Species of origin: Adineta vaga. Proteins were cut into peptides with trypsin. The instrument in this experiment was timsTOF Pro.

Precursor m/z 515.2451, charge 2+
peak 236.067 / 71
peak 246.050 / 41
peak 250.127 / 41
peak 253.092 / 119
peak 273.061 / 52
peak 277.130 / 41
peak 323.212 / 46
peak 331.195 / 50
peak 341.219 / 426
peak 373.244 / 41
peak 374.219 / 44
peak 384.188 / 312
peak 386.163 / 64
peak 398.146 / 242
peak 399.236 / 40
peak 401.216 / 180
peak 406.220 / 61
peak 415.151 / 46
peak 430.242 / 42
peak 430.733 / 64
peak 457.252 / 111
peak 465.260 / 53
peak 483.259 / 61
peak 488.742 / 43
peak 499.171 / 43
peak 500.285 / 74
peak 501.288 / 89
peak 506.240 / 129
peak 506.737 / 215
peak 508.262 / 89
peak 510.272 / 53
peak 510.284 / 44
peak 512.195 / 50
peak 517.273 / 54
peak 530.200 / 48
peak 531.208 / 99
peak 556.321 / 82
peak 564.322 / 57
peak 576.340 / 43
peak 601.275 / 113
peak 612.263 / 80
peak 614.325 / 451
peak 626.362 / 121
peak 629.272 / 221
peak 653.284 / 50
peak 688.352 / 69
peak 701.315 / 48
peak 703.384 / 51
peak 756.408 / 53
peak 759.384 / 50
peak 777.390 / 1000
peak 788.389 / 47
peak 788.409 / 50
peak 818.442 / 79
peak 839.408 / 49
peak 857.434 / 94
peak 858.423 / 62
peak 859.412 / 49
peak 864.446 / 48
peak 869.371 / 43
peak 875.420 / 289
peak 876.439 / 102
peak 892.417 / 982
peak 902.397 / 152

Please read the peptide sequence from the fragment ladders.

A neutral mass of 1028.476 Da follows from the precursor at m/z 515.2451 with charge 2+.

y ions read from the C-terminal end; the starting point is water plus a proton (19.018):
y? 401.216: +382.198 = an unassigned stretch
y? 500.285: +99.069 = V
y? 614.325: +114.040 = N
y? 777.390: +163.065 = Y
y? 892.417: +115.027 = D
The last y ion falls 137.07 short of MH+, which corresponds to H

b ions in order from the N-terminus, measured from a proton (1.007):
b2 253.092: +252.085 = maybe D + H; order not shown
b4 530.200: +277.108 = maybe N + Y; order not shown
b5 629.272: +99.072 = V
MH+ minus water minus the last b ion: 382.20 = an unassigned stretch

What the steps support is HDYNV[gap 382.198]; they leave the rest open.

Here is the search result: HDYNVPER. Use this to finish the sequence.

PER weighs 382.196, for the gap of 382.198.
The whole peptide comes to 1028.468 Da, against 1028.476 measured.

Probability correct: 99%
Annotated peaks: y3 = 401.216; y4 = 500.285; y5 = 614.325; y6 = 777.390; y7 = 892.417; b2 = 253.092; b4 = 530.200; b5 = 629.272; y3-NH3 = 384.188; y4-NH3 = 483.259; y6-H2O = 759.384; b3-H2O = 398.146; b4-H2O = 512.195; a5 = 601.275; p-H2O(2+) = 506.240